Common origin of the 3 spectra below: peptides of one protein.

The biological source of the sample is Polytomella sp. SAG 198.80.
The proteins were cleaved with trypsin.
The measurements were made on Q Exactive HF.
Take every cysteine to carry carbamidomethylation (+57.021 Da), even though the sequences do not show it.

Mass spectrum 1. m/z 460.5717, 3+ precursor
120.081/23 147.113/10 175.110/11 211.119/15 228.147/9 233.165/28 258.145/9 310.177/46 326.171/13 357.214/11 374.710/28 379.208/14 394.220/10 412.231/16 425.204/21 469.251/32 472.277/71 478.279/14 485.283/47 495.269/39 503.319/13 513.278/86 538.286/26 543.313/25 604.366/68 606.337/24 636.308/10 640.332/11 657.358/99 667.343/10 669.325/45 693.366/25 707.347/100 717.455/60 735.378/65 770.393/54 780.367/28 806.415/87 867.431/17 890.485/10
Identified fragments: y_1+ = 147.113; b_2-NH3+ = 211.119; b_2+ = 228.147; y_2+ = 310.177; b_4-H2O+ = 394.220; b_4+ = 412.231; y_3+ = 425.204; b_9-H2O++ = 469.251; a_5+ = 485.283; b_5-H2O+ = 495.269; b_5+ = 513.278; y_4+ = 538.286; y_5+ = 669.325; b_7-H2O+ = 693.366; y_7+ = 867.431
Candidate: ARPSTPTMLDYK, almost certain

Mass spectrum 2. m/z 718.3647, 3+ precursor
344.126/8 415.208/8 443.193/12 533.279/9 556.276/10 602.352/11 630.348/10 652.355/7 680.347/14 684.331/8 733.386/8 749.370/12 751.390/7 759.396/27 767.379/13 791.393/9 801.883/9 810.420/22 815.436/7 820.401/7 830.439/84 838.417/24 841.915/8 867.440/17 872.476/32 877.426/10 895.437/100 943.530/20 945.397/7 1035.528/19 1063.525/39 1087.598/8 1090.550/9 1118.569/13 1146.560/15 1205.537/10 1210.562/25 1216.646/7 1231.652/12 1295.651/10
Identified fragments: PMD internal = 344.126; PMDV internal = 443.193; b_4+ = 533.279; PMDVL internal = 556.276; y_5+ = 602.352; a_5+ = 652.355; b_5+ = 680.347; PMDVLQ internal = 684.331; y_6+ = 733.386; b_6-H2O+ = 749.370; b_6+ = 767.379; a_7+ = 810.420; b_7-H2O+ = 820.401; y_7+ = 830.439; b_7+ = 838.417; a_8+ = 867.440; b_8-H2O+ = 877.426; b_8+ = 895.437; y_8+ = 943.530; a_10+ = 1035.528; b_10+ = 1063.525; y_9+ = 1090.550; b_11-CH4SO+ = 1146.560; b_11+ = 1210.562
Candidate: RVYNFSAGPAM[Oxidation]LPMDVLQK, almost certain

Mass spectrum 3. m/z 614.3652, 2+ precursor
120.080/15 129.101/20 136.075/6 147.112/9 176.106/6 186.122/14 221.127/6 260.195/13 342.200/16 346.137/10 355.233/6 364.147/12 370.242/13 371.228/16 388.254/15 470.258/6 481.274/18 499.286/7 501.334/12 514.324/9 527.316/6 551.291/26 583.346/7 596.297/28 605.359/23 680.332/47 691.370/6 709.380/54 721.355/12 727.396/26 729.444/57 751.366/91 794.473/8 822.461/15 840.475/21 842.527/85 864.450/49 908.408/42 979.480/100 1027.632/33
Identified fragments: y_1-H2O+ = 129.101; y_1+ = 147.112; GK internal = 186.122; y_2+ = 260.195; LDL internal = 342.200; LIQ internal = 355.233; y_3-H2O+ = 370.242; y_3-NH3+ = 371.228; y_3+ = 388.254; DLIQ internal = 470.258; b_5-H2O+ = 481.274; b_5+ = 499.286; y_4+ = 501.334; y_9++ = 514.324; b_6-H2O+ = 596.297; parent-H2O++ = 605.359; b_7-H2O+ = 709.380; b_7+ = 727.396; y_6+ = 729.444; b_8-H2O+ = 822.461; b_8+ = 840.475; y_7+ = 842.527; y_9+ = 1027.632
Candidate: EAGKLDLIQLK, almost certain

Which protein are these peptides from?
Phosphoserine aminotransferase (PPAR00522_LOCUS22059, A0A7S0VRF6, Polytomella parva).

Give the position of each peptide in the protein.
RVYNFSAGPAMLPMDVLQK (37-55), ARPSTPTMLDYK (246-257), EAGKLDLIQLK (346-356).

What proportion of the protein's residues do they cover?
11% of the protein: 42 of 392 residues.